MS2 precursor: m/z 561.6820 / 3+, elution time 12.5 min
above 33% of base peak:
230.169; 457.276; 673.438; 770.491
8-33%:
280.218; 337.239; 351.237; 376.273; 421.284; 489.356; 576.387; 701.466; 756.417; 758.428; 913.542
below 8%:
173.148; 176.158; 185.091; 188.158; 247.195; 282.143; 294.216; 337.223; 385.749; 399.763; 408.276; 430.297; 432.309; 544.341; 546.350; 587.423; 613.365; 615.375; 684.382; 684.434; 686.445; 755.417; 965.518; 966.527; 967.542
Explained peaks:
  376.273 y1
  489.356 y2
  576.387 y3
  673.438 y4
  337.223 y4 2+
  770.491 y5
  385.749 y5 2+
  587.423 b1
  294.216 b1 2+
  701.466 b2
  351.237 b2 2+
  399.763 b3 2+
  913.542 b4
  457.276 b4 2+
  684.434 b2-NH3
  185.091 int(PS)
  282.143 int(PPS)
  230.169 whole tag
Candidate: (tmt)-K(tmt)NPDPPSLK(tmt), 99%
Precursor mass error: -5.6 ppm
Share of listed intensity explained: 69%
Backbone bonds with an ion: 8 of 8
Precursor neutral mass: 1682.024 Da
Residues the ladder does not order: none

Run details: Digestion: trypsin. For these spectra the fragmentation method was HCD.